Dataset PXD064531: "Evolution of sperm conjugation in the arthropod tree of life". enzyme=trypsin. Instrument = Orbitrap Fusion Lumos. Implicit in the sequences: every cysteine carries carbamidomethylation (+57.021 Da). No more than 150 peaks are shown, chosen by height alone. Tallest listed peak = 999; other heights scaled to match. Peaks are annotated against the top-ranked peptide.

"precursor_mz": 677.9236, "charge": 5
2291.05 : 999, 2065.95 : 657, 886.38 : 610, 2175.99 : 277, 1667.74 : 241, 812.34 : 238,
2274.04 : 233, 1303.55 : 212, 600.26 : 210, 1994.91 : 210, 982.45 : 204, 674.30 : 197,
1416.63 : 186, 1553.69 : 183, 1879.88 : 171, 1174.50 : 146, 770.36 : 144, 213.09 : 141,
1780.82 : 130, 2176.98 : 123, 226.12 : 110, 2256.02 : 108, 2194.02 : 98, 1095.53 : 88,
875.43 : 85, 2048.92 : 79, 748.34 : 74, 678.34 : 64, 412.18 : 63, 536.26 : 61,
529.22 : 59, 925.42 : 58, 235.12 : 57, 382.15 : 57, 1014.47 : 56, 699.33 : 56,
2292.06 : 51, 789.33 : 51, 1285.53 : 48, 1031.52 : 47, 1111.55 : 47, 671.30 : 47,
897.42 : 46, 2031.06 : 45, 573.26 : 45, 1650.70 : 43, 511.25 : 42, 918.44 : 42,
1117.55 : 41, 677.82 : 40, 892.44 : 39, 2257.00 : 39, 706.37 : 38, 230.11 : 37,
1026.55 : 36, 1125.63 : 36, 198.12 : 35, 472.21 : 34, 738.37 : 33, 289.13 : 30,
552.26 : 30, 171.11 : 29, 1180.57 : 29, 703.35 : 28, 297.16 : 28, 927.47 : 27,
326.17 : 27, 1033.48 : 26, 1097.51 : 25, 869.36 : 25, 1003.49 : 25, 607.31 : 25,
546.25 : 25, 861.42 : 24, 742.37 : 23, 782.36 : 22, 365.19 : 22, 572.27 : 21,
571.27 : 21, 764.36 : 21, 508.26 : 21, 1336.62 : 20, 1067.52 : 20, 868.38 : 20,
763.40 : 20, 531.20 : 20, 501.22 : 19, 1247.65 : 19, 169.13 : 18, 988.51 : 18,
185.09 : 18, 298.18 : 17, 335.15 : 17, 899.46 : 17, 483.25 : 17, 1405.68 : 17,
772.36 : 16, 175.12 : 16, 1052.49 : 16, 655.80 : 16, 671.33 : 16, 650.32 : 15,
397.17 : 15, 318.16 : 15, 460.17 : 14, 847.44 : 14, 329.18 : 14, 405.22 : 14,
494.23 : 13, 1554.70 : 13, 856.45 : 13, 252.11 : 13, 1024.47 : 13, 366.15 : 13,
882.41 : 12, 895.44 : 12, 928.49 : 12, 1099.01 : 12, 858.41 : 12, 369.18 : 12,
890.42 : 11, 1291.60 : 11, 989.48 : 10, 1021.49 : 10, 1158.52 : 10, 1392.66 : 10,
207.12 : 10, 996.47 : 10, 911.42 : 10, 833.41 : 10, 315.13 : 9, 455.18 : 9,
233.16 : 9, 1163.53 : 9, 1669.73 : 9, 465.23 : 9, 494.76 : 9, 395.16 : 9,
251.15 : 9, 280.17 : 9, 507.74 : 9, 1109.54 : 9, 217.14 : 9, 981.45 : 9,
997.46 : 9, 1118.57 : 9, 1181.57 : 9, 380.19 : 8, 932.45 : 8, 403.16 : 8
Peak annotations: y1 175.12 | y2 335.15 | y3 472.21 | y4 573.26 | y5 674.30 | y6 789.33 | y7 886.38 | y8 1014.47 | y8 2+ 507.74 | y9 1174.50 | y10 1303.55 | y11 1416.63 | y12 1553.69 | y13 1667.74 | y14 1780.82 | y15 1879.88 | y16 1994.91 | y17 2065.95 | y17 2+ 1033.48 | y18 2194.02 | y18 2+ 1097.51 | y19 2291.05 | y19 3+ 764.36 | b2 171.11 | b4 405.22 | b5 552.26 | b6 699.33 | b7 770.36 | b9 982.45 | b10 1095.53 | y3-NH3 455.18 | y7-H2O 868.38 | y7-NH3 869.36 | y8-H2O 996.47 | y8-NH3 997.46 | y10-H2O 1285.53 | y13-NH3 1650.70 | y14-NH3 2+ 882.41 | y17-NH3 2048.92 | y17-H2O 2+ 1024.47 | y18-H2O 2175.99 | y19-NH3 2274.04 | b7-CH4SO 706.37 | b9-CH4SO 918.44 | b10-CH4SO 1031.52 | a7 742.37 | internal-PD-CO 185.09 | internal-PQ-CO 198.12 | internal-PH-CO 207.12 | internal-PD 213.09 | internal-PQ 226.12 | internal-PH 235.12 | internal-HL 251.15 | internal-NH 252.11 | internal-CK 289.13 | internal-PQA 297.16 | internal-QAD 315.13 | internal-PDI 326.17 | internal-INH 365.19 | internal-M[+15.9949]FA 366.15 | internal-HLE 380.19 | internal-PHM[+15.9949] 382.15 | internal-LEC 403.16 | internal-PQAD 412.18 | internal-NHLE 494.23 | internal-PQADV 511.25 | internal-PHM[+15.9949]F 529.22 | internal-PHM[+15.9949]FA 600.26 | y12 iso1 1554.70 | y18-H2O iso1 2176.98 | y19 iso1 2292.06
Candidate sequences:
#1 AVPHM[+15.9949]FAPDIPQADVINHLECKPDTTHCR	0.99
Modifications: oxidation on M5; Chemical formula: C145H225N43O45S3; Calculated mass: 3384.5802 Da; Backbone bonds with an ion: 25 of 28; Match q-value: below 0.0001; Protein match: Uncharacterized protein (g.25157, A0A1B6EMT4); Residues: 61-89; Measured neutral mass: 3384.582 Da